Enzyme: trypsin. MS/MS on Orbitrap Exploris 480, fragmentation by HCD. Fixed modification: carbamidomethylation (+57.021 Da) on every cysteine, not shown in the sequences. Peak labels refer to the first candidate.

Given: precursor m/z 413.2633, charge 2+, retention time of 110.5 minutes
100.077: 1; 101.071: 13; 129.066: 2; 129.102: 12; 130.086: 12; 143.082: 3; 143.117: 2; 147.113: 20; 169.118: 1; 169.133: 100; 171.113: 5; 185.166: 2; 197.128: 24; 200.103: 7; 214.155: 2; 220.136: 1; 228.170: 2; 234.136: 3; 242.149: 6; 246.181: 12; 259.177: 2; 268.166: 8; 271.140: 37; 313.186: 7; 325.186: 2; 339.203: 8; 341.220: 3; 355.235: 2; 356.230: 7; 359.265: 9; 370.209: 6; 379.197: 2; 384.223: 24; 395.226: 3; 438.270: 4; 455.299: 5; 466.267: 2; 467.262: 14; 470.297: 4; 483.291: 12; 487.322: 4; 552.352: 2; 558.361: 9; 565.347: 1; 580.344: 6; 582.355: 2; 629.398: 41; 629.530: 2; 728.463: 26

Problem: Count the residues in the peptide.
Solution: A total of 8 residues.

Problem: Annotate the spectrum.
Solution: y(1)-H2O+ = 129.102; y(1)-NH3+ = 130.086; y(1)+ = 147.113; y(2)-H2O+ = 228.170; y(2)+ = 246.181; b(3)+ = 271.140; y(3)+ = 359.265; b(5)+ = 467.262; a(6)+ = 552.352; b(6)+ = 580.344

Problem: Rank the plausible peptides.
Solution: NGVPVLVK
Confidence: 0.90

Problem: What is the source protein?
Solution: Heavy metal cation tricomponent efflux pump ZneA(CzcA-like) (zneA, Q1LCD8), residues 248 to 255.

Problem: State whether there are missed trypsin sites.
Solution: Count: 0.

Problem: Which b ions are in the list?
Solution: b3, b5 and b6.

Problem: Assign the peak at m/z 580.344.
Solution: The peak at m/z 580.344 is the ion b(6)+, which here means the first 6 residues (NGVPVL), charge 1+.